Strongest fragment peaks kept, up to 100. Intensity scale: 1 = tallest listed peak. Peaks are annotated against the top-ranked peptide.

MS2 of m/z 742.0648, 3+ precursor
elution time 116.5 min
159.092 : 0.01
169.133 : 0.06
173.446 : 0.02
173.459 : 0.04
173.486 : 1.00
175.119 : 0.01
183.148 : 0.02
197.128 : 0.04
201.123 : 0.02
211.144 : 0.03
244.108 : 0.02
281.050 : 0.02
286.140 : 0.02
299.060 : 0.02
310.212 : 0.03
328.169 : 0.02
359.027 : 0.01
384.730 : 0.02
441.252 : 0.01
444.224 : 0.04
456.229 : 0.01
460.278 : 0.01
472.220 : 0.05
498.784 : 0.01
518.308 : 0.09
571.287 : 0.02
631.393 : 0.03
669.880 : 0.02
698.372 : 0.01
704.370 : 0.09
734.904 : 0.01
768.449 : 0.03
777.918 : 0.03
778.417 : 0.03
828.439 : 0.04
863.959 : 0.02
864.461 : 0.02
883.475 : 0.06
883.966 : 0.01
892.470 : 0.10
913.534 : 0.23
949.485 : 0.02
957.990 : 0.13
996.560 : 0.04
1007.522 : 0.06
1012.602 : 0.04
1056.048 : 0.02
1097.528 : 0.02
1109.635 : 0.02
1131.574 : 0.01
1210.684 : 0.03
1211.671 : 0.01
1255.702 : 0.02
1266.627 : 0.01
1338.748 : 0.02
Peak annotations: 175.119: y1, 183.148: a2, 211.144: b2, 310.212: b3, 328.169: internal-PVM, 384.730: y6++, 441.252: b4, 456.229: internal-PVMGA, 498.784: y8++, 518.308: y4, 631.393: y5, 669.880: y12++, 704.370: y20+++, 768.449: y6, 777.918: y14++, 778.417: y14++ iso1, 828.439: y15++, 863.959: y16++, 864.461: y16++ iso1, 883.475: y7, 892.470: y17++, 949.485: y18-NH3++, 957.990: y18++, 996.560: y8, 1007.522: y19++, 1056.048: y20++, 1097.528: b12-H2O, 1109.635: y9, 1210.684: y10, 1338.748: y12
Match: IPVMGATSEGATILDHLPFVR
Probability: 99%
PTMs: none
Formula: C100H162N26O29S
Theoretical neutral mass: 2223.1722 Da
Mass error: +0.2 ppm
Explained intensity: 38%
Backbone bonds with an ion: 16 of 20
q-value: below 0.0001
Order not shown by the fragments: S8-E9, G10-A11, P18-V20

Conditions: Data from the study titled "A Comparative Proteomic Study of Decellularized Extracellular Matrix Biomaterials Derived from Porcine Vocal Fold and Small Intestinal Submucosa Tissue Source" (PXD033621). Species of origin: Sus scrofa. Experimental condition: material: vocal fold; treatment: decellularized. The peptides result from digestion with trypsin. Which instrument? Orbitrap Fusion.